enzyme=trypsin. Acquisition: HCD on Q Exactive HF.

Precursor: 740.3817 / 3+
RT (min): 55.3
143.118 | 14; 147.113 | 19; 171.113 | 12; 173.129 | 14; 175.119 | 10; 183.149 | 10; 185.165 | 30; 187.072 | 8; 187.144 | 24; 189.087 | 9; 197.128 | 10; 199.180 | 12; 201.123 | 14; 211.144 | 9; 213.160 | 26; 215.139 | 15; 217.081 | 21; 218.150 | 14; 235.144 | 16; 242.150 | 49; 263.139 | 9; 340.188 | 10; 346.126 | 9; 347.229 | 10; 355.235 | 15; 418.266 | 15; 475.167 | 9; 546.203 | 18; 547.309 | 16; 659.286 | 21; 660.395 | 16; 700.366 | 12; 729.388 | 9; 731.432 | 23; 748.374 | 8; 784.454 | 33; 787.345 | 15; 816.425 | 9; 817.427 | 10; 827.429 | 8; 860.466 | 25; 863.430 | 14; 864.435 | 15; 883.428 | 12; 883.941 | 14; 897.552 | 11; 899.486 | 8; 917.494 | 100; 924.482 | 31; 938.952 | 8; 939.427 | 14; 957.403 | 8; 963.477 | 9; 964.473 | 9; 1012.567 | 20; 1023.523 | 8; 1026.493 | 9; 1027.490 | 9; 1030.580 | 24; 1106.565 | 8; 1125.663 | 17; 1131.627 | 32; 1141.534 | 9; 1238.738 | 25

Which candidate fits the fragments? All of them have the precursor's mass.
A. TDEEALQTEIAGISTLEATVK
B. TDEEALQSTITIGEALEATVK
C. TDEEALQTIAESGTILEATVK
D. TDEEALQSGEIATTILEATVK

B
Matched b and y ions by option: 11 for A, 16 for B, 11 for C and 11 for D.

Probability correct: 99%
What each peak is:
147.11 y1
347.23 y3
418.27 y4
547.31 y5
660.40 y6
731.43 y7
860.47 y8
917.49 y9
1030.58 y10
1131.63 y11
217.08 b2
346.13 b3
475.17 b4
546.20 b5
659.29 b6
787.35 b7
201.12 y4-NH3 2+
899.49 y9-H2O
1012.57 y10-H2O
189.09 a2
143.12 int IG-CO
171.11 int IG
187.07 int GE
187.14 int TI-CO
197.13 int TI-H2O
215.14 int TI
242.15 int LQ
Looks chimeric with: LKDSTDFVGINYYTSFFAK, 3+, precursor 739.37. Ions: y2 218.15, y6 700.37, y7 863.43, b9 963.48, y8 1026.49